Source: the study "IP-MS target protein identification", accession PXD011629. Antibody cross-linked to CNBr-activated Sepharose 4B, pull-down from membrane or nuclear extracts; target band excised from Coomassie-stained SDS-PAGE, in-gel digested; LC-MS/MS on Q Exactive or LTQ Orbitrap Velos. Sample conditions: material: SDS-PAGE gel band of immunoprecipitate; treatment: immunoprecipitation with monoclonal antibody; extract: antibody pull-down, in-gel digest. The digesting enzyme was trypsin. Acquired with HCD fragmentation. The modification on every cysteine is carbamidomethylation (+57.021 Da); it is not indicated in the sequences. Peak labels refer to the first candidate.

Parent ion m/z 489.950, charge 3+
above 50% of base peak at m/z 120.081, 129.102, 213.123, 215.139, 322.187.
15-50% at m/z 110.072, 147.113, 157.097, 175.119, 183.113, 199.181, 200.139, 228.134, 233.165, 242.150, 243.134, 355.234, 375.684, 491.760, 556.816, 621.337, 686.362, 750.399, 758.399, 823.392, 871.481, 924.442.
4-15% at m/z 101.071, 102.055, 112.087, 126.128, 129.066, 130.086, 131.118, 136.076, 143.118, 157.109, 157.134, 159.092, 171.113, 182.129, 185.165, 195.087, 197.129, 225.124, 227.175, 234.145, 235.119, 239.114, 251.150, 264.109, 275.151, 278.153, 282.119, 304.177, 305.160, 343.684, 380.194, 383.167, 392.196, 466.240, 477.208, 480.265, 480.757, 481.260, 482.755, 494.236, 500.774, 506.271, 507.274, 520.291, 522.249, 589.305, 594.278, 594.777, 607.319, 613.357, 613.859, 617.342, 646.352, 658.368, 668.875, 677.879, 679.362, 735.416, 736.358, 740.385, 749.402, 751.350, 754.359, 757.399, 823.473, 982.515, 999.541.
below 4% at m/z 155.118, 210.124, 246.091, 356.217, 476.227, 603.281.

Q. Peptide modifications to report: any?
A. No modifications to list.

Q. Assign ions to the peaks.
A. 147.113 y1+ +K, 278.153 y2+ +M, 392.196 y3+ +N, 520.291 y4+ +K, 621.337 y5+ +T, 758.399 y6+ +H, 871.481 y7+ +I, 999.541 y8+ +Q, 556.816 y9++ +L, 613.357 y10++ +I, 677.879 y11++ +E, 243.134 b2+ +LE, 356.217 b3+ +I, 129.102 y1-H2O+, 130.086 y1-NH3+, 740.385 y6-H2O+, 982.515 y8-NH3+, 491.760 y8-NH3++, 668.875 y11-H2O++, 225.124 b2-H2O+, 215.139 a2+, 355.234 internal ILQ, 101.071 imm. Q, 102.055 imm. E, 110.072 imm. H, 613.859 y10++ isotope

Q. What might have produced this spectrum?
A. LEILQIHTKNMK
Est. probability: 0.99
Not ruled out: none close

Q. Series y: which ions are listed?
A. y1, y2, y3, y4, y5, y6, y7, y8, y9, y10 and y11.

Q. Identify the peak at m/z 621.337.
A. For m/z 621.337, the assignment is y5+: the last 5 residues (TKNMK), charge 1+.

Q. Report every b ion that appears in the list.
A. b2 and b3.

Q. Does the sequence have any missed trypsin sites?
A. Missed cleavage count: 1; located after K9.